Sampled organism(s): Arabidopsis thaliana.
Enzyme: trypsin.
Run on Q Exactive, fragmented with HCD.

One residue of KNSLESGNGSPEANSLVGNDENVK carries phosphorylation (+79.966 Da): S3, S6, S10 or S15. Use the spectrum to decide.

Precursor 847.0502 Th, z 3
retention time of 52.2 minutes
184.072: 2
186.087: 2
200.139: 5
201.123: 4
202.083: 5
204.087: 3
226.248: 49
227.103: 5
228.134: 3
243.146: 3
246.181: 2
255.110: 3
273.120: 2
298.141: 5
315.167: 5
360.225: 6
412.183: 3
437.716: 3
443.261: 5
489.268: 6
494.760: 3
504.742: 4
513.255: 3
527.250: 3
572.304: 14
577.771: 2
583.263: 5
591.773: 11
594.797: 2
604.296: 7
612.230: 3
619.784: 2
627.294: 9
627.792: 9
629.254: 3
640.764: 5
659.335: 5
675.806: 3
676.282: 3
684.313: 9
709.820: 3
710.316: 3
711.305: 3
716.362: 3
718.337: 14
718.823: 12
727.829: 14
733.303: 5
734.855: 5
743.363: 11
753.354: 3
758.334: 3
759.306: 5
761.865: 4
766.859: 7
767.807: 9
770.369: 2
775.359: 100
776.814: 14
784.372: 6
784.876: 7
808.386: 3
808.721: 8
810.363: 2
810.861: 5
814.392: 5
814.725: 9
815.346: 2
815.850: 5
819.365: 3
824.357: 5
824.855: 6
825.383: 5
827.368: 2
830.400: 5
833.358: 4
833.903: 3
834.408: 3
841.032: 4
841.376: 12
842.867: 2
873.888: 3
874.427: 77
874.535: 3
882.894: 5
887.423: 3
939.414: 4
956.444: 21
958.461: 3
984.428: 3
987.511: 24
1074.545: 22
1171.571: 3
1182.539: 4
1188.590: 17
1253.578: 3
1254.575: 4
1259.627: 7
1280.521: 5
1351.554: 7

The modification is assigned to S10: KNSLESGNGS(ph)PEANSLVGNDENVK. b6 at 659.335, b8 at 830.400 and b9 at 887.423: consistent with S10, not with S6. Putting the modification on S10 matches y14^2 at 743.363, y10 at 1074.545 and y11 at 1188.590; putting it on S15 does not. b5 at 572.304, b6 at 659.335 and b8 at 830.400 will fit S10 but will not fit S3.

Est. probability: 99%
Annotation: y2 = 246.181 | y3 = 360.225 | y4 = 489.268 | y5 = 604.296 | y6 = 718.337 | y7 = 775.359 | y8 = 874.427 | y8^2 = 437.716 | y9 = 987.511 | y10 = 1074.545 | y11 = 1188.590 | y11^2 = 594.797 | y12 = 1259.627 | y14^2 = 743.363 | y19^2 = 984.428 | b2 = 243.146 | b4 = 443.261 | b5 = 572.304 | b6 = 659.335 | b7 = 716.362 | b8 = 830.400 | b9 = 887.423 | b12 = 1280.521 | b12^2 = 640.764 | b13 = 1351.554 | b13^2 = 676.282 | b14^2 = 733.303 | b15^2 = 776.814 | b16^2 = 833.358 | b17^2 = 882.894 | y7-NH3 = 758.334 | y11-NH3 = 1171.571 | y14-NH3^2 = 734.855 | b10-H3PO4 = 956.444 | b11-H3PO4^2 = 527.250 | b12-H3PO4 = 1182.539 | b12-H3PO4^2 = 591.773 | b13-H3PO4 = 1253.578 | b13-H3PO4^2 = 627.294 | b14-H3PO4^2 = 684.313 | b15-H3PO4^2 = 727.829 | b15-H2O^2 = 767.807 | b16-H3PO4^2 = 784.372 | b16-H2O^2 = 824.357 | b16-NH3^2 = 824.855 | b17-H3PO4^2 = 833.903 | b17-H2O^2 = 873.888 | precursor-H3PO4^3 = 814.392 | precursor-NH3^3 = 841.376 | internal NS-H2O = 184.072 | internal AN = 186.087 | internal SL = 201.123 | internal NS = 202.083 | internal PE = 227.103 | internal ANS-H2O = 255.110 | internal ANS = 273.120 | internal PEA = 298.141 | internal NSL = 315.167 | internal PEAN = 412.183 | b13-H3PO4^2+i = 627.792 | b16-H3PO4^2+i = 784.876 | precursor-H3PO4^3+i = 814.725 | b17-H3PO4^2+i = 834.408 | b13-H3PO4+i = 1254.575